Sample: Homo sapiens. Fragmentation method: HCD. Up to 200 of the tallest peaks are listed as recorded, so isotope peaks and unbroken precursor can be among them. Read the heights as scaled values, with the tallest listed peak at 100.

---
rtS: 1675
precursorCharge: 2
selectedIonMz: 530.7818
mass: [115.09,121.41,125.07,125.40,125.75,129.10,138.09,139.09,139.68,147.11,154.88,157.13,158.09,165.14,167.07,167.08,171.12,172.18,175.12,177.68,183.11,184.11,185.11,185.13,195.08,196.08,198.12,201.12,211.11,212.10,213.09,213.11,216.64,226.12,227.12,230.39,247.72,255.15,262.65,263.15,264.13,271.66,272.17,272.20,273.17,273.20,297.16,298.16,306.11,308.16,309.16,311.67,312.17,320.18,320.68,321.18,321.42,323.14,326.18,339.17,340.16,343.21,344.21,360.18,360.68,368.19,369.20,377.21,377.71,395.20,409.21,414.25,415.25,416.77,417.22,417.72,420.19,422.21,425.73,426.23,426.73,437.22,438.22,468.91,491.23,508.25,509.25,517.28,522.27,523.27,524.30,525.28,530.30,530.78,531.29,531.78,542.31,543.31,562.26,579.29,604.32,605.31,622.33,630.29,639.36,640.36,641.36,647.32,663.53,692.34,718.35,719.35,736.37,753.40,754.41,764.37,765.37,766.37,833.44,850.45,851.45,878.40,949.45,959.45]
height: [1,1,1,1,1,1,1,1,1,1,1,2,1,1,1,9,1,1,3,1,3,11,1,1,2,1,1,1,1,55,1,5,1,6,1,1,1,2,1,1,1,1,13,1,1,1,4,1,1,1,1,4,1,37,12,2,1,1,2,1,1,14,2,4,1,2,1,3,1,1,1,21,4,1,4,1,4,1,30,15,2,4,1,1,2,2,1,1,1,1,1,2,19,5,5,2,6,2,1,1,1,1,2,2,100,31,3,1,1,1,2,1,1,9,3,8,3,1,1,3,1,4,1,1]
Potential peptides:
1. (-17.03)-QVPNPQAAPR (prob. 99%)
Elemental formula: C46H73N15O14; Theoretical neutral mass: 1059.5461 Da; Precursor mass error: +2.7 ppm; Explained intensity: 83%; Protein's organism: Homo sapiens
Fragment assignments: y1-17 158.09 | y1 175.12 | a2 183.11 | int(PN-28) 184.11 | int(PN-28) M+1 185.11 | int(PQ-28) 198.12 | b2 211.11 | int(PN) 212.10 | int(PN) M+1 213.11 | int(PQ) 226.12 | int(PQ) M+1 227.12 | y2-17 255.15 | y5^2 271.66 | y2 272.17 | y2 M+1 273.17 | int(PQA) 297.16 | int(PQA) M+1 298.16 | b3 308.16 | int(PNP) 309.16 | y6-17^2 311.67 | y6-17^2 M+1 312.17 | y6^2 320.18 | y6^2 M+1 320.68 | y6^2 M+2 321.18 | y3-17 326.18 | int(NPQ) 340.16 | y3 343.21 | y3 M+1 344.21 | int(PQAA) 368.19 | int(PQAA) M+1 369.20 | y7^2 377.21 | y7^2 M+1 377.71 | y4 414.25 | y4 M+1 415.25 | y8-17^2 417.22 | y8-17^2 M+1 417.72 | b4 422.21 | y8^2 425.73 | y8^2 M+1 426.23 | y8^2 M+2 426.73 | int(PNPQ) 437.22 | int(PNPQ) M+1 438.22 | int(PNPQA) 508.25 | int(PNPQA) M+1 509.25 | p-17^2 522.27 | y5-17 525.28 | y5 542.31 | y5 M+1 543.31 | int(PNPQAA) 579.29 | y6-17 622.33 | b6-17 630.29 | y6 639.36 | y6 M+1 640.36 | y6 M+2 641.36 | b6 647.32 | b7 718.35 | b7 M+1 719.35 | y7-17 736.37 | y7 753.40 | y7 M+1 754.41 | y8 850.45 | y8 M+1 851.45